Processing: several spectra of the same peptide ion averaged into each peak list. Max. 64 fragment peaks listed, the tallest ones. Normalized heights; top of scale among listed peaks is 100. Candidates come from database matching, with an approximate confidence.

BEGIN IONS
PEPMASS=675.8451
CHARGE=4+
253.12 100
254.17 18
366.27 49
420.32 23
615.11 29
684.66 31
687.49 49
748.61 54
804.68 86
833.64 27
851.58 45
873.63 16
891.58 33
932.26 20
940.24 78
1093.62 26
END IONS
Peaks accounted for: 420.32 y4, 891.58 y9, 804.68 y16++, 253.12 b2 +DH, 366.27 b3 +L, 851.58 b8, 1093.62 b10 +IE, 684.66 b12++ +HH, 748.61 b13++ +Q, 833.64 b15++ +LG, 687.49 y7-H2O, 873.63 y9-H2O, 940.24 b18-H2O++
Candidate: DHLDTVGLIEHHQLGGSSVEVGSSVK (confidence 90%)
Modifications: none | Chemical formula: C115H186N34O41 | Order taken from the database: D1-H2, D4-L8, I9-E10, L14-G15, G16-S17, S18-G22, S23-K26

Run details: The sample originates from Zea mays. Method used for fragmentation: HCD. Expect fragment mass errors of up to 0.5 m/z.